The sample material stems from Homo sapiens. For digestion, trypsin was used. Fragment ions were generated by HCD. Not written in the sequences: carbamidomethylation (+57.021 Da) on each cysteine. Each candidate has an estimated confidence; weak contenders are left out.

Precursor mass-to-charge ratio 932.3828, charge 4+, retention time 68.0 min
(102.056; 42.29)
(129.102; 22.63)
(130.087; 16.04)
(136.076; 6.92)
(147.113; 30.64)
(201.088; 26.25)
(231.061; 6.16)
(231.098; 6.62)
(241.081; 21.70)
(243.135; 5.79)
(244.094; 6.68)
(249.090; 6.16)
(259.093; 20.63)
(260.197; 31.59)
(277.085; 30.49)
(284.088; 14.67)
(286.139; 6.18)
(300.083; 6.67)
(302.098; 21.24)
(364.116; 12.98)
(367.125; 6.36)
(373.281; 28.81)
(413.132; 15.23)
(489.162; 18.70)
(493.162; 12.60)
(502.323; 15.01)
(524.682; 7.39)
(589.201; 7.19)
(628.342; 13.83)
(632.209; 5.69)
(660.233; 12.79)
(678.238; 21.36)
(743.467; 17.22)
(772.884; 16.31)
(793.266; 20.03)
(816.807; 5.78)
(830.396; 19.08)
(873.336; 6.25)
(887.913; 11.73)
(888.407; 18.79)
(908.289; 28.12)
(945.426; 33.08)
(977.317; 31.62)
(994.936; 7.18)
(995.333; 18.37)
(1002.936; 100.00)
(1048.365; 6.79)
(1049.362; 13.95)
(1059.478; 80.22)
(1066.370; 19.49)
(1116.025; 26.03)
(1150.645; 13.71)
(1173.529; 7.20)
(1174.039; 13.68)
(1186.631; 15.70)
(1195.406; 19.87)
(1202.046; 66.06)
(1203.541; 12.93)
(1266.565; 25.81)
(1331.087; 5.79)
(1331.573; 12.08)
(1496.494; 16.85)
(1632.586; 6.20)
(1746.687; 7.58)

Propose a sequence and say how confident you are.
M[+15.9949]ESEGGADDSAEEGDLLDDDDNEDRGDDQLELIK, 99%

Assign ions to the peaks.
102.056 → immonium E
129.102 → y1-H2O
130.087 → y1-NH3
147.113 → y1
201.088 → int(AE)
231.061 → int(DD)
231.098 → int(EE-CO)
241.081 → int(EE-H2O)
243.135 → int(LE)
244.094 → int(NE)
249.090 → a2
259.093 → int(EE)
260.197 → y2
277.085 → b2
286.139 → int(GDL)
302.098 → int(ADD)
364.116 → b3
373.281 → y3
493.162 → b4
502.323 → y4
660.233 → b7-H2O
678.238 → b7
743.467 → y6
772.884 → y13 2+
793.266 → b8
830.396 → y14 2+
887.913 → y15 2+
888.407 → y15 2+ 13C
908.289 → b9
945.426 → y16 2+
977.317 → b10-H2O
995.333 → b10
1002.936 → y17 2+
1048.365 → b11-H2O
1059.478 → y18 2+
1066.370 → b11
1116.025 → y19 2+
1173.529 → y20 2+
1174.039 → y20 2+ 13C
1186.631 → y10
1195.406 → b12
1202.046 → y21 2+
1266.565 → y22 2+
1331.087 → y23 2+
1496.494 → b15

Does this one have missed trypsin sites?
1 skipped, after R25.

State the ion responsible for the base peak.
m/z 1002.936 is assigned as y17 2+, that is, the last 17 residues (DDDDNEDRGDDQLELIK), charge 2+.